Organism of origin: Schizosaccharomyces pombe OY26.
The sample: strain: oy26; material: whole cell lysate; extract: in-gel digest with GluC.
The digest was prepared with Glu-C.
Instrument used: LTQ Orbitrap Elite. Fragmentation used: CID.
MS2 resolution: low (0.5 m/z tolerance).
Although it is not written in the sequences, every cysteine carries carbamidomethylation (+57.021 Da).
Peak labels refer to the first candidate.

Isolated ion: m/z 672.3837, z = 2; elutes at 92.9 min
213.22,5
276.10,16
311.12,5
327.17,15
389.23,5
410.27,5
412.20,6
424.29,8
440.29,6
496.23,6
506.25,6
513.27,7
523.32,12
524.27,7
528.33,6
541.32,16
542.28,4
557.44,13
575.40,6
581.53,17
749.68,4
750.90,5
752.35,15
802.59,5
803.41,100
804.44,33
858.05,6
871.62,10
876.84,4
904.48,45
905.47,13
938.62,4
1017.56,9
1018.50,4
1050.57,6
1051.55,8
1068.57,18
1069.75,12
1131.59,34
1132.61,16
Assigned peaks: 213.22: b2; 276.10: y2; 327.17: b3; 389.23: y3; 412.20: a4; 440.29: b4; 513.27: a5; 523.32: b5-H2O; 541.32: b5; 542.28: b5 isotope; 557.44: y10-H2O 2+ or y5-H2O; 575.40: y5; 752.35: b7-NH3; 803.41: y7; 804.44: y7 isotope; 904.48: y8; 905.47: y8 isotope; 938.62: b9-NH3; 1017.56: y9; 1018.50: y9 isotope; 1050.57: b10-H2O; 1051.55: b10-NH3; 1068.57: b10; 1069.75: b10 isotope; 1131.59: y10; 1132.61: y10 isotope
ID: IVNLTPMSVIKE - 0.99
Molecular formula: C60H106N14O18S
Monoisotopic mass: 1342.7530 Da
Mass error: -0.1 ppm
Bond coverage: 7 of 11
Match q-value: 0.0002
Organism: Schizosaccharomyces pombe
Observed mass: 1342.753 Da